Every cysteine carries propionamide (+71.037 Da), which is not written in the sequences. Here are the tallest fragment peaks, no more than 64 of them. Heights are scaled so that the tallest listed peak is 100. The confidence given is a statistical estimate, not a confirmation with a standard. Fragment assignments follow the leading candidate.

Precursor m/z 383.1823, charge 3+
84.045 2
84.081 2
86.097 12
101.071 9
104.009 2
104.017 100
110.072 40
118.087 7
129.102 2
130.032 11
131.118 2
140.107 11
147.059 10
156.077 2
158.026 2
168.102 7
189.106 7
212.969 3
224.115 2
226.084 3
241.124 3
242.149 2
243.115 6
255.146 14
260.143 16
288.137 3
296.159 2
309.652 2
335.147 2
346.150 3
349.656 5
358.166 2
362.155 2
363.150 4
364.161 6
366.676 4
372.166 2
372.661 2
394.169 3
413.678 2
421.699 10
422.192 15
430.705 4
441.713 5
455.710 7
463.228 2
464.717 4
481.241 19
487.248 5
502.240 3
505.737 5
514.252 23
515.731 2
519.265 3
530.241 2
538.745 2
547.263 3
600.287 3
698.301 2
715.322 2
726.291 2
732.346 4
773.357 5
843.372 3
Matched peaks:
mz,ion
118.087,y1 +V
255.146,y2 +H
481.241,y4 +PE
241.124,y4++
309.652,y5++ +H
732.346,y6 +N
366.676,y6++
430.705,y7++ +Q
487.248,y8++ +L
288.137,b2 +CL
530.241,b4 +QN
515.731,b8++
463.228,y4-H2O
600.287,y5-H2O
715.322,y6-NH3
358.166,y6-NH3++
843.372,y7-NH3
421.699,y7-H2O++
422.192,y7-NH3++
147.059,a1
260.143,a2
242.149,int. LQ
346.150,int. HPE-H2O
364.161,int. HPE
84.045,imm. E-H2O
86.097,imm. L/I
101.071,imm. Q
110.072,imm. H
Best match: CLQNHPEHV
Match probability: 0.99
PTMs: only the fixed ones
Mass error: +0.9 ppm
Intensity explained: 45%
Backbone bonds with an ion: 7 of 8
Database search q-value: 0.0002
Neutral mass: 1146.525 Da
Specificity: one end was not made by the enzyme
Order not shown by the fragments: P6-E7

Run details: The sample is from Bos taurus. Kidney cortex and medulla powder was lysed, separated by SDS-PAGE, and each lane cut into 10 slices for in-gel trypsin digestion. Peptides were run on EASY-nLC 1200 C18 nanoLC with a Q Exactive HF Orbitrap; slice data merged per animal. The sample: strain: German Holstein; material: kidney cortex and medulla; medium: total mixed ration, 15% crude protein. Cleavage enzyme: trypsin. Data acquired on Q Exactive HF.